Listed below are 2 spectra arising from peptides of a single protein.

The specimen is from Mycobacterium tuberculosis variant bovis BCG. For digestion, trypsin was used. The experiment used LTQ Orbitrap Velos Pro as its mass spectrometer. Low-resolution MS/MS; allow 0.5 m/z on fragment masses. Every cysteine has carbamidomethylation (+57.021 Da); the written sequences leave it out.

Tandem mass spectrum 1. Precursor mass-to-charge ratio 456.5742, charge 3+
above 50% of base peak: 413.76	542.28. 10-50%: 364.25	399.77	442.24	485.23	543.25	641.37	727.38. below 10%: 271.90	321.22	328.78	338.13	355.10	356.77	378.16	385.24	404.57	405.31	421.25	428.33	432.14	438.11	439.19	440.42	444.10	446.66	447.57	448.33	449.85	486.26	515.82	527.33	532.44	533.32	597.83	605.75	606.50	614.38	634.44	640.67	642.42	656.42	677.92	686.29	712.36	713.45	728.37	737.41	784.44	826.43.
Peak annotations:
y2 +YR: 338.13
y3 +F: 485.23
y4 +G: 542.28
y5 +V: 641.37
y6 2+ +A: 356.77
b6: 656.42
b7 +A: 727.38
b7 2+: 364.25
b8 2+ +V: 413.76
b9 2+ +G: 442.24
b10 2+ +F: 515.82
a4: 428.33
y5 2+ or y2-NH3: 321.22
y3 isotope: 486.26
y4 isotope: 543.25
y5 isotope: 642.42
b7 isotope: 728.37
Interpretation: LRDAAEAVGFYR (99%)

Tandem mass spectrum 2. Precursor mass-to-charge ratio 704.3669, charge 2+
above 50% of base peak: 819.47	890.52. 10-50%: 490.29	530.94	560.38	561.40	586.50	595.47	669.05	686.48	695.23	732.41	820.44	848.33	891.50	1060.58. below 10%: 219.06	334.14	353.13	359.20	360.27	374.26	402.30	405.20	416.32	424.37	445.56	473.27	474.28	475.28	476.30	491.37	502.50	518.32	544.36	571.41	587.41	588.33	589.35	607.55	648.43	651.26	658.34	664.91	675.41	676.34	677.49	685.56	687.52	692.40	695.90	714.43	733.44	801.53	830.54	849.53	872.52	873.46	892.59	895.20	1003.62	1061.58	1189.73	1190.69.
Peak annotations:
y3 +VKR: 402.30
y5 +GT: 560.38
y6 +D: 675.41
y7 +G: 732.41
y8 +S: 819.47
y9 +A: 890.52
y10 +I: 1003.62
y10 2+: 502.50
y11 +G: 1060.58
y11 2+: 530.94
y12 +E: 1189.73
y12 2+: 595.47
y13 2+ +F: 669.05
b2 +AF: 219.06
b4 +EG: 405.20
b5 +I: 518.32
b6 +A: 589.35
b7 +S: 676.34
b9 +GD: 848.33
y7-H2O: 714.43
y8-H2O: 801.53
y9-H2O: 872.52
y12-H2O 2+: 586.50
b6-H2O: 571.41
b9-H2O: 830.54
a5: 490.29
prec-H2O 2+: 695.23
y5 isotope: 561.40
b7 isotope: 677.49
y8 isotope: 820.44
b9 isotope: 849.53
y9 isotope: 891.50
y11 isotope: 1061.58
y12 isotope: 1190.69
Interpretation: AFEGIASGDGTVKR (99%)

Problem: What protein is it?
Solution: Hydrophilic compounds import ATP-binding/permease protein BacA (bacA, P9WQI9).

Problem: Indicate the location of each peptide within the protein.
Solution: AFEGIASGDGTVKR (102-115), LRDAAEAVGFYR (293-304).

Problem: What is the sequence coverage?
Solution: They cover 4% of the protein, 26 of its 639 residues.